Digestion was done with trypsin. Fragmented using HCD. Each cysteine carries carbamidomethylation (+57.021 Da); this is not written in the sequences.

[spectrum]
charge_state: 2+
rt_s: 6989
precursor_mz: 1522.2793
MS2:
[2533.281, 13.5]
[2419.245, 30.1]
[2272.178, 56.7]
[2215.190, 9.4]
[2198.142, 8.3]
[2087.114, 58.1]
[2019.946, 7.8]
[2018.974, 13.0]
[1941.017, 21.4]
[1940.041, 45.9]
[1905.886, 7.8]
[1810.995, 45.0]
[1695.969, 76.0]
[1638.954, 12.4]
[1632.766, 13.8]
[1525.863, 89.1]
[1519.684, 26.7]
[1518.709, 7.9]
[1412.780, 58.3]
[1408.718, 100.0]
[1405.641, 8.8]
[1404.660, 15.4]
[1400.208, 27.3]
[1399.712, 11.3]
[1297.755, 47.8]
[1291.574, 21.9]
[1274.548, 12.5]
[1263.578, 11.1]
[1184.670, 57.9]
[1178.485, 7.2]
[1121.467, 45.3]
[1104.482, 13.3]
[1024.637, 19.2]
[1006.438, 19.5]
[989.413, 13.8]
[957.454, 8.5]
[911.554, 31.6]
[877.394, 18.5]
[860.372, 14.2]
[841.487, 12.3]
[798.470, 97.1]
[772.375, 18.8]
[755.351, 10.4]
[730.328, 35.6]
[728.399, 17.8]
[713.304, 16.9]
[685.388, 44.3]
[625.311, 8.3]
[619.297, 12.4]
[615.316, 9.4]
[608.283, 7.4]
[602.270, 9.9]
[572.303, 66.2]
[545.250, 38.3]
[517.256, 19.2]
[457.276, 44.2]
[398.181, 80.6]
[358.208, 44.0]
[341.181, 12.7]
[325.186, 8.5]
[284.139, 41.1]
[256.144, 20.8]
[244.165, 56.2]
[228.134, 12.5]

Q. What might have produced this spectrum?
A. NIPWNFGQFEDGILDICLILLDVNPK - 99%

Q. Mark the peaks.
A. y2 +PK = 244.165; y3 +N = 358.208; y4 +V = 457.276; y5 +D = 572.303; y6 +L = 685.388; y7 +L = 798.470; y8 +I = 911.554; y9 +L = 1024.637; y10 +C = 1184.670; y11 +I = 1297.755; y12 +D = 1412.780; y13 +L = 1525.863; y14 +I = 1638.954; y15 +G = 1695.969; y16 +D = 1810.995; y17 +E = 1940.041; y18 +F = 2087.114; y20 +GQ = 2272.178; y21 +F = 2419.245; y22 +N = 2533.281; y24^2 +PW = 1408.718; b2 +NI = 228.134; b3 +P = 325.186; b5 +WN = 625.311; b6 +F = 772.375; b8 +GQ = 957.454; b13 = 1518.709; y3-NH3 = 341.181; y19-NH3 = 2198.142; y24-H2O^2 = 1399.712; y24-NH3^2 = 1400.208; b5-NH3 = 608.283; b6-NH3 = 755.351; int(PW-CO) = 256.144; int(PW) = 284.139; int(PWN) = 398.181; int(PWNF) = 545.250; int(PWNFG) = 602.270; int(PWNFGQ) = 730.328